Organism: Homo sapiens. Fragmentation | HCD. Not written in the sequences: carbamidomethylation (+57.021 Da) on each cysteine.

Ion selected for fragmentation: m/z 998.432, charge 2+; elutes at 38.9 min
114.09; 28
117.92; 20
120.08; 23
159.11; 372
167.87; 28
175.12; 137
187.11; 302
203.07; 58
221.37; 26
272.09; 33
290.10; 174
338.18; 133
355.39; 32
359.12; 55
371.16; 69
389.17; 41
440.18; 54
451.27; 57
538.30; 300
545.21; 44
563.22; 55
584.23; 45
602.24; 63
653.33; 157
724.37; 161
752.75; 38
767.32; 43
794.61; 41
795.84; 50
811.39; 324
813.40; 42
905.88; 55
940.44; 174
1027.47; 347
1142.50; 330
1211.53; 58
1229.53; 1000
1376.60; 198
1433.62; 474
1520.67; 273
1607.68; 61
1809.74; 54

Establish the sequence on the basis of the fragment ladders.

Since the precursor at m/z 998.432 has charge 2+, its neutral mass is 1994.849 Da.

We read the y series from the C-terminus, starting from water plus a proton (19.018):
y1 175.12: +156.10 = R
y2 338.18: +163.06 = Y
y3 451.27: +113.09 = L/I
y4 538.30: +87.03 = S
y5 653.33: +115.03 = D
y6 724.37: +71.04 = A
y7 811.39: +87.02 = S
y8 940.44: +129.05 = E
y9 1027.47: +87.03 = S
y10 1142.50: +115.03 = D
y11 1229.53: +87.03 = S
y12 1376.60: +147.07 = F
y13 1433.62: +57.02 = G
y14 1520.67: +87.05 = S
y15 1607.68: +87.01 = S
y17 1809.74: +202.06 = possibly A + M, or D + S (order not shown)
From the last y ion to the intact peptide (MH+): 186.12 = possibly S + V (order not shown)

Reading the b ions from the N-terminus, with a proton (1.007) as the start:
b2 187.11: +186.10 = possibly S + V (order not shown)
b4 389.17: +202.06 = possibly A + M, or D + S (order not shown)
b? 767.32: +378.15 = an unassigned stretch

So far the sequence reads [gap 186.10][gap 202.06]SSGFSDSESADSLYR, with masses in place of the unread parts. Leu and Ile weigh the same, so both are written L.

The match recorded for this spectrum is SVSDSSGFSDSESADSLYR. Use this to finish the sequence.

The gap of 186.10 is SV, calculated 186.100.
The gap of 202.06 is SD, calculated 202.059.
The whole peptide comes to 1994.834 Da, against 1994.849 measured.

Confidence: 99%
What each peak is:
175.12  y1
338.18  y2
451.27  y3
538.30  y4
653.33  y5
724.37  y6
811.39  y7
940.44  y8
1027.47  y9
1142.50  y10
1229.53  y11
1376.60  y12
1433.62  y13
1520.67  y14
1607.68  y15
1809.74  y17
187.11  b2
389.17  b4
767.32  b8
1211.53  y11-H2O
795.84  y15-NH3²⁺
371.16  b4-H2O
602.24  b7-H2O
159.11  a2
203.07  internal SD
272.09  internal SDS-H2O
290.10  internal SDS
120.08  Imm-F